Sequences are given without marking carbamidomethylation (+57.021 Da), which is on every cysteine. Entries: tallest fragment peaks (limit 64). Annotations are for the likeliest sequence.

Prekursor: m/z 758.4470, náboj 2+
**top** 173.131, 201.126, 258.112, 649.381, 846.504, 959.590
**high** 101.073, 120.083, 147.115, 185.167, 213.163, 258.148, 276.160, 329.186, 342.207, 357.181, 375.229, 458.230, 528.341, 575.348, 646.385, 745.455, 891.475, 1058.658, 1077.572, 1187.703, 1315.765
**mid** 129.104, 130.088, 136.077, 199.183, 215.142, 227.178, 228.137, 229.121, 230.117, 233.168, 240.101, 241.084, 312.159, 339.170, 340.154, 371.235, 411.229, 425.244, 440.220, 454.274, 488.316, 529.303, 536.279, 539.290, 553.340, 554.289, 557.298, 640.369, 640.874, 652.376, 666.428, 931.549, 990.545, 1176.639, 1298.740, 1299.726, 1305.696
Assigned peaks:
- y1, 147.115
- y2, 276.160
- y3, 375.229
- y4, 488.316
- y5, 575.348
- y6, 646.385
- y7, 745.455
- y8, 846.504
- y9, 959.590
- y10, 1058.658
- y11, 1187.703
- y12, 1315.765
- b2, 201.126
- b3, 329.186
- b4, 458.230
- b5, 557.298
- y1-H2O, 129.104
- y1-NH3, 130.088
- y2-H2O, 258.148
- y12-NH3, 1298.740
- y12-H2O^2+, 649.381
- b3-NH3, 312.159
- b4-H2O, 440.220
- b5-H2O, 539.290
- b6-H2O, 652.376
- a2, 173.131
- a5, 529.303
- int LT, 215.142
- int VQ, 228.137
- int EV, 229.121
- int QE-CO, 230.117
- int QE-H2O, 240.101
- int QE, 258.112
- int VQE-H2O, 339.170
- int VQE, 357.181
- int VASL, 371.235
- Imm-Q, 101.073
ID: TVQEVLTVASLVEK (0.99)
Mods: none
Calculated monoisotopic mass: 1514.8556 Da
Mass error: +15.7 ppm
Matched intensity: 79%
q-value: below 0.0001
Organism: Carnobacterium divergens
Neutral mass: 1514.879 Da
Looks chimeric with: IVEVSVGSLMGDAIK (2+), giving b2 213.163, b3 342.207, y9 891.475, y10 990.545, y11 1077.572, y12 1176.639, y13 1305.696

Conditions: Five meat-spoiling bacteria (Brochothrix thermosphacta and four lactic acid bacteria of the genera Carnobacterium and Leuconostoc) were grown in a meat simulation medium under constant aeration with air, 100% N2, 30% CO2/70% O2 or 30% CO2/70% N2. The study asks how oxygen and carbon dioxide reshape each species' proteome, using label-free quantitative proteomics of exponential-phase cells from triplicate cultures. Cleavage enzyme: trypsin. The fragmentation method was HCD, and the measurements were made on Q Exactive HF-X.